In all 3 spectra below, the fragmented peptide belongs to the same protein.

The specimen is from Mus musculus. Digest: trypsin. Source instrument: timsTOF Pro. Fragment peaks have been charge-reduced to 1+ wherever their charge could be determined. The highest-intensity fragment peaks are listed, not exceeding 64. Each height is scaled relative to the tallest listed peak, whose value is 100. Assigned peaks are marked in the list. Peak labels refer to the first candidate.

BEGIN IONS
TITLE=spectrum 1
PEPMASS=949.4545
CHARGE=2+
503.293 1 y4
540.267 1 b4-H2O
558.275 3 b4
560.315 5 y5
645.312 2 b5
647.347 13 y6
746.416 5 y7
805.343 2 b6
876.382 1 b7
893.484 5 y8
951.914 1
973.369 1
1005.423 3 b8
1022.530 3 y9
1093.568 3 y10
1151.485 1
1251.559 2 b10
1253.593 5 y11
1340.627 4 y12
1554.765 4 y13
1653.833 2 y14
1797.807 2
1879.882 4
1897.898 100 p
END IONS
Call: EDVK[hydroxyisobutyryl]SC[Carbamidomethyl]AEFVSGSQLR (confidence 0.90)

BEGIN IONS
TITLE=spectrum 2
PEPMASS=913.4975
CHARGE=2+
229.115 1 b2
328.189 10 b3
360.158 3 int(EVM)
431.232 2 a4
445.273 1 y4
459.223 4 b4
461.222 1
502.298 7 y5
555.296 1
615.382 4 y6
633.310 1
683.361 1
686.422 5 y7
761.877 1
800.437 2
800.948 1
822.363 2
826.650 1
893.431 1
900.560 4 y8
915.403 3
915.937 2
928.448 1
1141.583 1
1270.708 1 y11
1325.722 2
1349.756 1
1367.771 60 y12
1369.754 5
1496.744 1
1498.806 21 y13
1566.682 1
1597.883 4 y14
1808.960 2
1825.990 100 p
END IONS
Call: VEVMPQNQK[hydroxyisobutyryl]AIGNALK (confidence 0.90)

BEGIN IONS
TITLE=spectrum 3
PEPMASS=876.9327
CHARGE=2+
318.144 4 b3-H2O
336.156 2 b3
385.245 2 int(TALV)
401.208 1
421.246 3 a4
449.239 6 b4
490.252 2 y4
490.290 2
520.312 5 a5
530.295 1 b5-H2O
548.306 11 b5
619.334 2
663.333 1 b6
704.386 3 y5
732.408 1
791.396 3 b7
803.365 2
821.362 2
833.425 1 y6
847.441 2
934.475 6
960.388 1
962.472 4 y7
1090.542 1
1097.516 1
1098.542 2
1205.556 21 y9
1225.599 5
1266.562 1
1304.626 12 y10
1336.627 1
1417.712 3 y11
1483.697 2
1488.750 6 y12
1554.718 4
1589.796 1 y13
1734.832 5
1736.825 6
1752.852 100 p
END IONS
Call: YTALVDQEEK[hydroxyisobutyryl]EDVK (confidence 0.90)

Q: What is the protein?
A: ATP synthase peripheral stalk subunit d, mitochondrial (Atp5pd, Q9DCX2).

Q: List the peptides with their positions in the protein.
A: VEVMPQNQKAIGNALK (17-32), YTALVDQEEKEDVK (86-99), EDVKSCAEFVSGSQLR (96-111).

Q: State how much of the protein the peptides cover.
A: 26% (42 of 161 residues).